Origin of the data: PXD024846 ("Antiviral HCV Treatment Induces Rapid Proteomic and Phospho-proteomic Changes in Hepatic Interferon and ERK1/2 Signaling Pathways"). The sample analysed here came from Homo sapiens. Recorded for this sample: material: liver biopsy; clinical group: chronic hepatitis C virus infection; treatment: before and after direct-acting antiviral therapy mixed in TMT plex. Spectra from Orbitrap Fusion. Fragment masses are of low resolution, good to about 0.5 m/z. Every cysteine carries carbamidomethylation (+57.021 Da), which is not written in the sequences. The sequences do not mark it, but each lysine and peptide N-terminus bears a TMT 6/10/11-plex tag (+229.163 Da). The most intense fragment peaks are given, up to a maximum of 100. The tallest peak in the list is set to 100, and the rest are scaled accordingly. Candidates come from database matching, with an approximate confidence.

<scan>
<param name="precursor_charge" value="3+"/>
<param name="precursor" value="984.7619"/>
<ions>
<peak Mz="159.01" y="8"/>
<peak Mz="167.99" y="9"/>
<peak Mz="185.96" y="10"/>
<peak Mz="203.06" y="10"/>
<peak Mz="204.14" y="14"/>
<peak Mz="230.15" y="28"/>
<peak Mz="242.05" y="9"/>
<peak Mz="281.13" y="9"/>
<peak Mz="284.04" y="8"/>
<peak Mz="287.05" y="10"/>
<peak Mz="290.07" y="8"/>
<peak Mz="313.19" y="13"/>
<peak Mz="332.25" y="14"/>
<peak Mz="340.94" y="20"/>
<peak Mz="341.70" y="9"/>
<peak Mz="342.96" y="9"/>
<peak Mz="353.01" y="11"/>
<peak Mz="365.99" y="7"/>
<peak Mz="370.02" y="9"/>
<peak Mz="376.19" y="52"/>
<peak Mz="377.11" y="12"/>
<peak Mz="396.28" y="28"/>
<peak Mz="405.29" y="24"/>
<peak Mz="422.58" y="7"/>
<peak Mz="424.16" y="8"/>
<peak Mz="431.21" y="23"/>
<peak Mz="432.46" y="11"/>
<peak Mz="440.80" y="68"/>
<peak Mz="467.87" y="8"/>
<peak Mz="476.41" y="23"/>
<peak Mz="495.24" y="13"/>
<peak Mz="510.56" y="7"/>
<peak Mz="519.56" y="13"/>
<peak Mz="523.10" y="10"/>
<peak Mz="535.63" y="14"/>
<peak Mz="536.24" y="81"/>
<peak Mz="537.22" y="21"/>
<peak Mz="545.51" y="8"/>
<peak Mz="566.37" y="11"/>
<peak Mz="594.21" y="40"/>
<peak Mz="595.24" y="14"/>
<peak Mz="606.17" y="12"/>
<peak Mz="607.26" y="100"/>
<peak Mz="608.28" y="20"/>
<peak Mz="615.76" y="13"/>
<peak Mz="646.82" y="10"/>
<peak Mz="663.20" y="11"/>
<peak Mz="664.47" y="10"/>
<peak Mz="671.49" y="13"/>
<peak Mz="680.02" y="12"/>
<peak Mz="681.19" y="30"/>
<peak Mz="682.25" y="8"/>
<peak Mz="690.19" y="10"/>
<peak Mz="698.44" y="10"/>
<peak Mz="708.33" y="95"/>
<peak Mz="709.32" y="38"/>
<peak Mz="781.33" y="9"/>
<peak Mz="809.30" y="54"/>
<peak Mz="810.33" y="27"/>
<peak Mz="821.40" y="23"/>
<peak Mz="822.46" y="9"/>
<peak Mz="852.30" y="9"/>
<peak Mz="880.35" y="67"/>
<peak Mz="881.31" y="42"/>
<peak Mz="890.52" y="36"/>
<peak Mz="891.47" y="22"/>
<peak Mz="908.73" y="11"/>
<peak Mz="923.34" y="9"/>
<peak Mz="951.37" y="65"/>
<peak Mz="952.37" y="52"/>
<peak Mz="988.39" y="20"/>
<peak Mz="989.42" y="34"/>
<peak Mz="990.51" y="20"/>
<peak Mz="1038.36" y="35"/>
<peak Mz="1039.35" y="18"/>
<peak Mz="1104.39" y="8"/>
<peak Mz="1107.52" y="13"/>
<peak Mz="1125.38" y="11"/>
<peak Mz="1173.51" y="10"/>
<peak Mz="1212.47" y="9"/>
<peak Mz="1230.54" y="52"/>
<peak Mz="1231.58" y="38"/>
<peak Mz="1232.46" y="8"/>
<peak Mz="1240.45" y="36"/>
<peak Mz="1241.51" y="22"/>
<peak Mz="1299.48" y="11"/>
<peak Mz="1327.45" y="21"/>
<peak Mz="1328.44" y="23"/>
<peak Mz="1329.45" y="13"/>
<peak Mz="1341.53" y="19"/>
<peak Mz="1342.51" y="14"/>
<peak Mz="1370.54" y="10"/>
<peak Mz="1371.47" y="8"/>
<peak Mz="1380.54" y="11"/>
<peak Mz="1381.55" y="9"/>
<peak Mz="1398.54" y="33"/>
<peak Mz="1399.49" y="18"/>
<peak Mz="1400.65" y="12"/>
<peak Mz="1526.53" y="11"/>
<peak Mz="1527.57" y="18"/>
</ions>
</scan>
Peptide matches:
  GGSYSQAASSDSAQGS[+79.9663]DVS[+79.9663]LTACK [95%]
Mods: phosphorylation on S16 and phosphorylation on S19 | Share of listed intensity explained: 62% | Order not fixed by the main ion series: G2-S3, G15-V18
Fragment assignments: b1+ (287.05), y1+ (376.19), y1+ iso1 (377.11), b3+ (431.21), b7++ (440.80), y2+ (536.24), y2+ iso1 (537.22), b4+ (594.21), b4+ iso1 (595.24), y3+ (607.26), y3+ iso1 (608.28), b5-H2O+ (663.20), b12++ (664.47), b5+ (681.19), b5+ iso1 (682.25), y4+ (708.33), y4+ iso1 (709.32), a6+ (781.33), b6+ (809.30), b6+ iso1 (810.33), y5+ (821.40), y5+ iso1 (822.46), b7+ (880.35), b7+ iso1 (881.31), a8+ (923.34), b8+ (951.37), y6+ (988.39), y7-H3PO4+ (989.42), y7-H3PO4+ iso1 (990.51), b9+ (1038.36), b9+ iso1 (1039.35), b10+ (1125.38), b21++ (1173.51), a11+ or y21-H3PO4++ (1212.47), b11+ (1240.45), b11+ iso1 (1241.51), b12+ (1327.45), y10-H3PO4+ (1328.44), y10-H3PO4+ iso1 (1329.45), b13-H2O+ (1380.54), b13-H2O+ iso1 (1381.55), b13+ (1398.54), b13+ iso1 (1399.49), b14+ (1526.53), y12-H3PO4+ (1527.57)